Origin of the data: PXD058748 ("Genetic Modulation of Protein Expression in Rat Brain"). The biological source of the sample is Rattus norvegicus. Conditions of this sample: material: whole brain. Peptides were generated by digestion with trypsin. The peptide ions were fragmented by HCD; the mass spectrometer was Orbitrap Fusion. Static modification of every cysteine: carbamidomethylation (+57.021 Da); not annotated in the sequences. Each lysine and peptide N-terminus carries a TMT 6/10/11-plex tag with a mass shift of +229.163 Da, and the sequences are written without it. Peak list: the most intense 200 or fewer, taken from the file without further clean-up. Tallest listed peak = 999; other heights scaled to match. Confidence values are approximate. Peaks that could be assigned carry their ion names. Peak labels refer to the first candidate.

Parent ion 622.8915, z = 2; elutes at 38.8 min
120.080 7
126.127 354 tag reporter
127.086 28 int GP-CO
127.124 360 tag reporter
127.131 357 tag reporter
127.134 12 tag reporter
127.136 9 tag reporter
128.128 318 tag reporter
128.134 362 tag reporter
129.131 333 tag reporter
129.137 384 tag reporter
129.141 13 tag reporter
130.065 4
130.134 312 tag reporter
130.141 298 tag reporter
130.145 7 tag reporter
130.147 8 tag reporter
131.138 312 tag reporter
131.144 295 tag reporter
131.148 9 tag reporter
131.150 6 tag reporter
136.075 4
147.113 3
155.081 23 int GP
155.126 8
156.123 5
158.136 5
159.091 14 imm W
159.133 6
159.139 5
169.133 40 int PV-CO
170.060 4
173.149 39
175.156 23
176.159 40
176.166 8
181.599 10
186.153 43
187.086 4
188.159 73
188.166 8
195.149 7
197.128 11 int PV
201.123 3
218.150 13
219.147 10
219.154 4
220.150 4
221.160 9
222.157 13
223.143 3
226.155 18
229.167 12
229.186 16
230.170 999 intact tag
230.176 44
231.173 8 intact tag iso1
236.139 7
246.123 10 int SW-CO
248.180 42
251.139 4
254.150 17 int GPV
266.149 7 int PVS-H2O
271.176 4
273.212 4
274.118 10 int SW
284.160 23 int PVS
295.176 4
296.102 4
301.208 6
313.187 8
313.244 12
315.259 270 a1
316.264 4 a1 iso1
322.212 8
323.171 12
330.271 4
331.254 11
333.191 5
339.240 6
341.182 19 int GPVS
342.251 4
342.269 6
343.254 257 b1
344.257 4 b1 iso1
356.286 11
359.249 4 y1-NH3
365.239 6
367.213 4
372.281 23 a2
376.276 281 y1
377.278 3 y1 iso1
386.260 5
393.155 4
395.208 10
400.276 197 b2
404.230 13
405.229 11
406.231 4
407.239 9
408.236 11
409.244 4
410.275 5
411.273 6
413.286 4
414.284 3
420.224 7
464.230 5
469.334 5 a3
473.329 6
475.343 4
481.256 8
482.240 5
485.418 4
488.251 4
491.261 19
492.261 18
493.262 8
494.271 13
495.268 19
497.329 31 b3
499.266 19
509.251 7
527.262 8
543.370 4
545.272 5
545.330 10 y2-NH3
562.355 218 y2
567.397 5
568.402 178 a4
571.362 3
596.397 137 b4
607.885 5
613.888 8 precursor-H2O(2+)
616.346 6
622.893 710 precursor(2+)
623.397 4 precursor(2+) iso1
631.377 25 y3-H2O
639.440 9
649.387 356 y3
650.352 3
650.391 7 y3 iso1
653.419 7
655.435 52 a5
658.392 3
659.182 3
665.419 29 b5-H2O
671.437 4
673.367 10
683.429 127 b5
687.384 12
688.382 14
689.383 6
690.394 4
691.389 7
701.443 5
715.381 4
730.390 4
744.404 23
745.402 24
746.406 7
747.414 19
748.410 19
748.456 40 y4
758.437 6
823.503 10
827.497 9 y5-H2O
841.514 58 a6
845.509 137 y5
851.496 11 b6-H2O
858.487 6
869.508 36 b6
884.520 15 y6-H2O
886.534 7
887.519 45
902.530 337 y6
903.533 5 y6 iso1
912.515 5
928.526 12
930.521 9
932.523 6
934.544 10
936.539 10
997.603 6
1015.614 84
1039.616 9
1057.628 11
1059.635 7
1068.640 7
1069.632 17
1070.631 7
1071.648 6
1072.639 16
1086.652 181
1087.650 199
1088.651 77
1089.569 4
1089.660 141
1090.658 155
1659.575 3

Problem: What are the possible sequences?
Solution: {"LGPVSWK": 0.99}

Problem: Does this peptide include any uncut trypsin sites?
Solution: No missed cleavages.

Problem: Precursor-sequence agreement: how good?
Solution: Compared with the calculated m/z (622.8920), the error amounts to -0.8 ppm.